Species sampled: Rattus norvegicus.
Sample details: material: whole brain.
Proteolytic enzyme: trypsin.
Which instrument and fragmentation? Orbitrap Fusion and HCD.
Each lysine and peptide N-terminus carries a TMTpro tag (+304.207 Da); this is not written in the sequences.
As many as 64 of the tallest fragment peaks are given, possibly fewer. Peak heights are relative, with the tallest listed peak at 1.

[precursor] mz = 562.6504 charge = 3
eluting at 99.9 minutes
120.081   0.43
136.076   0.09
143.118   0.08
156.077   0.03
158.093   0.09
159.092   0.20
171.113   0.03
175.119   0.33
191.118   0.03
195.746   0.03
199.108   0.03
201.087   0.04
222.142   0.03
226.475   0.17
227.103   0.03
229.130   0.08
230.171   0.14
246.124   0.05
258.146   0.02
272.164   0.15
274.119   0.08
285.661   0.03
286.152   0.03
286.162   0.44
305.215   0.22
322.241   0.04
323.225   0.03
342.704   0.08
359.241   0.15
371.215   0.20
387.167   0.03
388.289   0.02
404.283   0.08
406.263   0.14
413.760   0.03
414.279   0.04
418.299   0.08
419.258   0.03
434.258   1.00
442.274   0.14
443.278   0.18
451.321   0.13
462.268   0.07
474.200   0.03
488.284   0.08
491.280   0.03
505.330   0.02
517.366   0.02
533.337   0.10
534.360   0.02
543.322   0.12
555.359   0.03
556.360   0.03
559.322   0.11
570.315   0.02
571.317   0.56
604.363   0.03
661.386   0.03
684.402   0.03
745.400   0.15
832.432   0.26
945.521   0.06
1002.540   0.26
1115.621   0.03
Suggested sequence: EHLGLSWAELAR
Assignment confidence: secure, 99%
Next best: none
PTMs: only the fixed ones; Formula: C70[13C]7H121N19[15N]2O21; Matched intensity: 68%; Source protein: Ankyrin 1 (Ank1, A0A8I5ZJ94); Protein positions: 1453-1464; Neutral mass: 1684.929 Da
Annotation:
120.081   0.43 "unknown"
136.076   0.09 "unknown"
143.118   0.08 "int LG-CO"
156.077   0.03 "unknown"
158.093   0.09 "y1-NH3"
159.092   0.20 "imm W"
171.113   0.03 "int LG"
175.119   0.33 "y1"
191.118   0.03 "unknown"
195.746   0.03 "unknown"
199.108   0.03 "unknown"
201.087   0.04 "int AE"
222.142   0.03 "unknown"
226.475   0.17 "unknown"
227.103   0.03 "unknown"
229.130   0.08 "y2-NH3"
230.171   0.14 "unknown"
246.124   0.05 "int SW-CO"
258.146   0.02 "int GLS"
272.164   0.15 "unknown"
274.119   0.08 "int SW"
285.661   0.03 "unknown"
286.152   0.03 "unknown"
286.162   0.44 "b2²⁺"
305.215   0.22 "whole tag"
322.241   0.04 "unknown"
323.225   0.03 "unknown"
342.704   0.08 "b3²⁺"
359.241   0.15 "y3"
371.215   0.20 "b4²⁺"
387.167   0.03 "int WAE"
388.289   0.02 "unknown"
404.283   0.08 "unknown"
406.263   0.14 "a1"
413.760   0.03 "unknown"
414.279   0.04 "unknown"
418.299   0.08 "unknown"
419.258   0.03 "unknown"
434.258   1.00 "b1"
442.274   0.14 "unknown"
443.278   0.18 "unknown"
451.321   0.13 "unknown"
462.268   0.07 "b6-H2O²⁺"
474.200   0.03 "int SWAE"
488.284   0.08 "y4"
491.280   0.03 "unknown"
505.330   0.02 "unknown"
517.366   0.02 "unknown"
533.337   0.10 "unknown"
534.360   0.02 "unknown"
543.322   0.12 "a2"
555.359   0.03 "unknown"
556.360   0.03 "unknown"
559.322   0.11 "y5"
570.315   0.02 "unknown"
571.317   0.56 "b2"
604.363   0.03 "unknown"
661.386   0.03 "unknown"
684.402   0.03 "b3"
745.400   0.15 "y6"
832.432   0.26 "y7"
945.521   0.06 "y8"
1002.540   0.26 "y9"
1115.621   0.03 "y10"